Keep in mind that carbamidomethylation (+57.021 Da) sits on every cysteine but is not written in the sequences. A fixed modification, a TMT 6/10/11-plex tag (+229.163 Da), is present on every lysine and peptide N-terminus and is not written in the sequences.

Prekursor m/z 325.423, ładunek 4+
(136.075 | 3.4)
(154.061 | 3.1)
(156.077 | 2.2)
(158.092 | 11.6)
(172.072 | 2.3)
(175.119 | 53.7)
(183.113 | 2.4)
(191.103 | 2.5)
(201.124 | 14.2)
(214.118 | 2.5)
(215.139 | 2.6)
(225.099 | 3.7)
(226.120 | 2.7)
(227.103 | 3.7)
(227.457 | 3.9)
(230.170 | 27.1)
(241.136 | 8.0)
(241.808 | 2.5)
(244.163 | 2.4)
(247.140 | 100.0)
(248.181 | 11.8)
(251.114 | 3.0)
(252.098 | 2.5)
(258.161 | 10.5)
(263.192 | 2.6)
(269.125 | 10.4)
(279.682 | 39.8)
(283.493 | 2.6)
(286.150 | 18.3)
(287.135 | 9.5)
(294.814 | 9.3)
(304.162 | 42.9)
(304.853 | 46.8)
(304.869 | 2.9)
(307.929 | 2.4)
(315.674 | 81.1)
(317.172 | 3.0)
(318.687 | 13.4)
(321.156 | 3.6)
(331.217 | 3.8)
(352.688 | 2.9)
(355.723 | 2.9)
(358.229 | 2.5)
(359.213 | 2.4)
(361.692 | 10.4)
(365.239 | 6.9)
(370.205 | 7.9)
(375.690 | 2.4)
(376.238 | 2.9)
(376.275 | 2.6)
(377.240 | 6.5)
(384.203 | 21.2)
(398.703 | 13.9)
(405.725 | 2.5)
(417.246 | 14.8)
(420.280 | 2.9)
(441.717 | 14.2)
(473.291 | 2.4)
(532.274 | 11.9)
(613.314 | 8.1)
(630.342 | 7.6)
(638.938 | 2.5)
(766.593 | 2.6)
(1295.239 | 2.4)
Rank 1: ERDHDLER (firm, 99%)
Modifications: only the fixed ones | Chemical formula: C50[13C]4H88N17[15N]O19 | Calculated mass: 1297.6578 Da | Bonds covered: 7 of 7 | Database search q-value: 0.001 | From protein: Myomegalin (PDE4DIP, Q5VU43) | Location: 515-522 | Species: Homo sapiens | Observed mass: 1297.663 Da | Order not fixed by the main ion series: none
Ions assigned:
(136.075 | 3.4) = ?
(154.061 | 3.1) = ?
(156.077 | 2.2) = ?
(158.092 | 11.6) = y1-NH3
(172.072 | 2.3) = ?
(175.119 | 53.7) = y1
(183.113 | 2.4) = ?
(191.103 | 2.5) = ?
(201.124 | 14.2) = ?
(214.118 | 2.5) = ?
(215.139 | 2.6) = ?
(225.099 | 3.7) = ?
(226.120 | 2.7) = ?
(227.103 | 3.7) = ?
(227.457 | 3.9) = ?
(230.170 | 27.1) = intact tag
(241.136 | 8.0) = ?
(241.808 | 2.5) = ?
(244.163 | 2.4) = ?
(247.140 | 100.0) = ?
(248.181 | 11.8) = ?
(251.114 | 3.0) = ?
(252.098 | 2.5) = ?
(258.161 | 10.5) = b2^2
(263.192 | 2.6) = ?
(269.125 | 10.4) = ?
(279.682 | 39.8) = ?
(283.493 | 2.6) = ?
(286.150 | 18.3) = y2-H2O
(287.135 | 9.5) = y2-NH3
(294.814 | 9.3) = b5^3
(304.162 | 42.9) = y2
(304.853 | 46.8) = ?
(304.869 | 2.9) = ?
(307.929 | 2.4) = ?
(315.674 | 81.1) = b3^2
(317.172 | 3.0) = ?
(318.687 | 13.4) = ?
(321.156 | 3.6) = ?
(331.217 | 3.8) = a1
(352.688 | 2.9) = ?
(355.723 | 2.9) = ?
(358.229 | 2.5) = ?
(359.213 | 2.4) = b1
(361.692 | 10.4) = ?
(365.239 | 6.9) = ?
(370.205 | 7.9) = ?
(375.690 | 2.4) = b4-NH3^2
(376.238 | 2.9) = ?
(376.275 | 2.6) = ?
(377.240 | 6.5) = ?
(384.203 | 21.2) = b4^2
(398.703 | 13.9) = ?
(405.725 | 2.5) = ?
(417.246 | 14.8) = y3
(420.280 | 2.9) = ?
(441.717 | 14.2) = b5^2
(473.291 | 2.4) = ?
(532.274 | 11.9) = y4
(613.314 | 8.1) = b3-NH3
(630.342 | 7.6) = b3
(638.938 | 2.5) = ?
(766.593 | 2.6) = ?
(1295.239 | 2.4) = ?

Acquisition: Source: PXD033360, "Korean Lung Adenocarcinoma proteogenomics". The sample is from Homo sapiens. Conditions of this sample: material: lung tissue; clinical group: never-smoker lung adenocarcinoma without EGFR or ALK alteration; extract: tryptic peptides, high-pH reversed-phase fraction, global proteome; fraction: 17. Protease: trypsin. Instrument used: Q Exactive. Fragmentation used: HCD.